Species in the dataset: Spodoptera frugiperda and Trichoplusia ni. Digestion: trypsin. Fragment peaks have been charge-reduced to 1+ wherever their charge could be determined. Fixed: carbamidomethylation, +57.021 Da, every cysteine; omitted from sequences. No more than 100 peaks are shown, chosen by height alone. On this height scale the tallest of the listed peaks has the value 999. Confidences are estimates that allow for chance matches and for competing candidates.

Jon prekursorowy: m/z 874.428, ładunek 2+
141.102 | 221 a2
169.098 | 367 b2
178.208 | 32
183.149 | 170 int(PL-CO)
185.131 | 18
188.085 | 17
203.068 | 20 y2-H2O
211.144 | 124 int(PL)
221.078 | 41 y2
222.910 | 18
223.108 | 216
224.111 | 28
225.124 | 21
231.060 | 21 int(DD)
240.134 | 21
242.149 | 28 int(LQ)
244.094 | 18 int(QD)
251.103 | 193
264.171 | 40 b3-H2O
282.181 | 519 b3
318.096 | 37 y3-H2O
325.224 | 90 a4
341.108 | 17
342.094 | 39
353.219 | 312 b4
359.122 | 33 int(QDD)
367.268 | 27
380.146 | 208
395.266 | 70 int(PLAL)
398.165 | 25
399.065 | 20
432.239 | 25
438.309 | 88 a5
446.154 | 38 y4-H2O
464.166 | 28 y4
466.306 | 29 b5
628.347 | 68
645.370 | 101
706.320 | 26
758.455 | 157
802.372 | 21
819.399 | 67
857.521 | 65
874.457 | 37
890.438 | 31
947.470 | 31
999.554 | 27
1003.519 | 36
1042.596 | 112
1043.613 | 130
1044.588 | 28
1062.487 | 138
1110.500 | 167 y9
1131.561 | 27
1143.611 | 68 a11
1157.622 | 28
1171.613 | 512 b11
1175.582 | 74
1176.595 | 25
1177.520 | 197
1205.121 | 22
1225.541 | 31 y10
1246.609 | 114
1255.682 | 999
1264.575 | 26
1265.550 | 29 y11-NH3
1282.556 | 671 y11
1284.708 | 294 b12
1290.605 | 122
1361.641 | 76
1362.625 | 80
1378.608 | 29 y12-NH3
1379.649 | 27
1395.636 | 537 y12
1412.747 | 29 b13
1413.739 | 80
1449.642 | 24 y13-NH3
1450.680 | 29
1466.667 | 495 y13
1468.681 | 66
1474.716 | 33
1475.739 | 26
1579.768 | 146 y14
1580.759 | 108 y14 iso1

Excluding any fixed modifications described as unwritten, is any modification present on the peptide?
Yes, the peptide bears deamidation on N7.

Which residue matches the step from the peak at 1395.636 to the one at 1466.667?
gap=71.031; residue=alanine (A); residue mass=71.037

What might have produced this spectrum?
APLALGN(deam)RFTELQDDS (98%)